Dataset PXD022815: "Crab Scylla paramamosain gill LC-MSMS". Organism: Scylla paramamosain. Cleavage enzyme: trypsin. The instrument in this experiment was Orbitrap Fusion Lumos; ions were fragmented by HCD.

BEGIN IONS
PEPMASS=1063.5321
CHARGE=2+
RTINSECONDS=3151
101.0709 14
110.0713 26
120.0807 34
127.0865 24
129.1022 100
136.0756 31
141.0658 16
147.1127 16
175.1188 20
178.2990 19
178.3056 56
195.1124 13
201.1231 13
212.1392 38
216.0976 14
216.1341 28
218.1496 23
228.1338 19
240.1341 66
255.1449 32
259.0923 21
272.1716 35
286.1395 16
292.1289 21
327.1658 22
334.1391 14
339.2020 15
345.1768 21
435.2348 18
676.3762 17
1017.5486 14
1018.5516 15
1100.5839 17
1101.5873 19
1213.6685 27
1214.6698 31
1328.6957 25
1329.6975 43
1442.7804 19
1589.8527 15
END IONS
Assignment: SKEEFIDLM[Oxidation]NNLGLAYPR, good
Mods: oxidation on M9
Formula: C94H148N24O30S
Calculated mass: 2125.0514 Da
Matched intensity: 39%
From protein: Persulfide dioxygenase ETHE1, mitochondrial (O3P69_005751, A0AAW0UA82)
Order not fixed by the main ion series: S1-K2, E4-M9, N10-L12, G13-A15
Peak annotations:
120.0807: Imm-F
136.0756: Imm-Y
175.1188: y1
216.1341: b2
255.1449: y2-NH3
272.1716: y2
327.1658: b3-H2O
345.1768: b3
435.2348: y3
676.3762: y6
1017.5486: y9
1018.5516: y9 M+1
1100.5839: y10-CH4SO
1101.5873: y10-CH4SO M+1
1213.6685: y11-CH4SO
1214.6698: y11-CH4SO M+1
1328.6957: y12-CH4SO